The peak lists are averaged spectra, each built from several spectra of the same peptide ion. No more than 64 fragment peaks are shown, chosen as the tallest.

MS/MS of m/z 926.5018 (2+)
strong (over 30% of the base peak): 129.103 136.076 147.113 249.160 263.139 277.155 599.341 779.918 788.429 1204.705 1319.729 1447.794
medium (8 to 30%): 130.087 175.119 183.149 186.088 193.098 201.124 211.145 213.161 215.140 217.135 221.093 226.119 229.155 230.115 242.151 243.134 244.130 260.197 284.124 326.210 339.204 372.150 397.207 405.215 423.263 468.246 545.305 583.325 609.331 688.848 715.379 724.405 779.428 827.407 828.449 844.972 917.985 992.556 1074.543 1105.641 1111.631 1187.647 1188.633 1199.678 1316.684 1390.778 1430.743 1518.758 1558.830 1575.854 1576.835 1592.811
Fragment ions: 147.11 = y1 +K | 260.20 = y2 +L | 423.26 = y3 +Y | 609.33 = y5 +GE | 992.56 = y8 +NRL | 1105.64 = y9 +I | 1204.71 = y10 +V | 1319.73 = y11 +D | 1390.78 = y12 +A | 1447.79 = y13 +G | 724.41 = y13(2+) | 1575.85 = y14 +Q | 788.43 = y14(2+) | 844.97 = y15(2+) +I | 277.16 = b2 +YI | 405.22 = b3 +Q | 715.38 = b13(2+) | 1592.81 = b14 +Y | 129.10 = y1-H2O | 130.09 = y1-NH3 | 1558.83 = y14-NH3 | 779.43 = y14-H2O(2+) | 779.92 = y14-NH3(2+) | 249.16 = a2 | 917.99 = precursor-NH3(2+) | 186.09 = int QG | 213.16 = int VI | 242.15 = int IQ | 372.15 = int QGAD | 136.08 = Imm-Y | 1576.84 = y14+i
What it could be:
1) YIQGADVINRLGEYLK 99%
PTMs: none; Elemental formula: C84H134N22O25; Explained intensity: 60%; Source protein: Glycerol dehydrogenase (gldA, P0A9S5); Taxon: Escherichia coli; Residues the ladder does not order: N9-L11, G12-E13

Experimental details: Sample origin: Escherichia coli. Method used for fragmentation: HCD.